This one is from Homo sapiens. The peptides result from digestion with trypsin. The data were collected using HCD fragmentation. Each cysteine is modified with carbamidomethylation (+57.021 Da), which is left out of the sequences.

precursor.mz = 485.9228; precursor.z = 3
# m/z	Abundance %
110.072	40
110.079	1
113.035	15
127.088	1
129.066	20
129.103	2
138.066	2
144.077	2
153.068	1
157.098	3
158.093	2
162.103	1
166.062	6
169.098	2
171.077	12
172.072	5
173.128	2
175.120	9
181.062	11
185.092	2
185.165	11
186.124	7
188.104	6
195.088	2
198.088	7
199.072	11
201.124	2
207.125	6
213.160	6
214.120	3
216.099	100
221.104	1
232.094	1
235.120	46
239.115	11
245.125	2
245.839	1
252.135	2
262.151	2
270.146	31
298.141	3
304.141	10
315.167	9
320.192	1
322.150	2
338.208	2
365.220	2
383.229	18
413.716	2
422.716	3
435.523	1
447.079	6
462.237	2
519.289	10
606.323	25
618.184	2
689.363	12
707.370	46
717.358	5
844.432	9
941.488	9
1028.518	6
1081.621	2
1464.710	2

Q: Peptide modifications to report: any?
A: Nope.

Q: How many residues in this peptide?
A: 14 residues.

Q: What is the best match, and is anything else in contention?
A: TNVLSPHTSGSISR (confidence 0.99)

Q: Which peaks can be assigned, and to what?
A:
110.072,imm. H
157.098,internal-SP-CO
158.093,y1-NH3
173.128,internal-LS-CO
175.120,y1
185.092,internal-SP
185.165,internal-VL-CO
186.124,internal-NV-CO
188.104,a2
198.088,b2-H2O
199.072,b2-NH3
201.124,internal-LS
207.125,internal-PH-CO
213.160,internal-VL
214.120,internal-NV
216.099,b2
221.104,internal-HT-H2O
232.094,internal-SGS
235.120,internal-PH
239.115,internal-HT
245.125,y2-NH3
262.151,y2
298.141,b3-NH3
304.141,internal-SPH-H2O
315.167,b3
322.150,internal-SPH
413.716,y8-H2O²⁺
422.716,y8²⁺
462.237,y9-H2O²⁺
519.289,y5
606.323,y6
689.363,y7-H2O
707.370,y7
844.432,y8
941.488,y9
1028.518,y10

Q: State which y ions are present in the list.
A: y1, y2, y5, y6, y7, y8, y9 and y10.